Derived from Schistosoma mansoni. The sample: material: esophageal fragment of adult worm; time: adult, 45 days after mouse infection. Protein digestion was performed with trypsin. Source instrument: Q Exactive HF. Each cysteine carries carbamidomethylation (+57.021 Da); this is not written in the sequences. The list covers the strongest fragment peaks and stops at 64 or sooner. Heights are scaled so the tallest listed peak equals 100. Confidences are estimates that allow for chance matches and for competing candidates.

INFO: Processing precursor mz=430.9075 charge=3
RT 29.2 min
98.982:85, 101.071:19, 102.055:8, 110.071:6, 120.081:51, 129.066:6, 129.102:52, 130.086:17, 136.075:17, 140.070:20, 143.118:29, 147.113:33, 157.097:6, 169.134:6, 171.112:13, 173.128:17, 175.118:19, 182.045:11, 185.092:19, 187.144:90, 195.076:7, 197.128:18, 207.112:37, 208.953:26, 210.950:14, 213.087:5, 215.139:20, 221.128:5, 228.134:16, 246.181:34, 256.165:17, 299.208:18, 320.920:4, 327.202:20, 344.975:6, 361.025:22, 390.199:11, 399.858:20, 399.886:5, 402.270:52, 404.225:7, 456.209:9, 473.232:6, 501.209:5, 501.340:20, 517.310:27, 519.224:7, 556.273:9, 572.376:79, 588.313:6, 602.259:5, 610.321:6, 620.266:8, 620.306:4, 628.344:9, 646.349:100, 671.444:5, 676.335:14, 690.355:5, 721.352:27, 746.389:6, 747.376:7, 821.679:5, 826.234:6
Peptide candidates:
* DM[Oxidation]KQTVAVGVVK - 99%
Modifications: oxidation on M2
Monoisotopic mass: 1289.7013 Da
Explained intensity: 33%
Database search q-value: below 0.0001
Source protein: Elongation factor 1-alpha (G4VAD2)
Protein's organism: Schistosoma mansoni
Observed mass: 1289.701 Da
Fragment assignments: 101.07 [imm(Q)], 129.10 [y1-H2O], 130.09 [y1-NH3], 147.11 [y1], 173.13 [y3^2+], 228.13 [int. AVG], 246.18 [y2], 256.17 [int. VGV], 327.20 [int. VAVG], 402.27 [y4], 501.21 [b4-H2O], 501.34 [y5], 519.22 [b4], 556.27 [b5-CH4SO], 572.38 [y6], 602.26 [b5-H2O], 620.27 [b5], 671.44 [y7]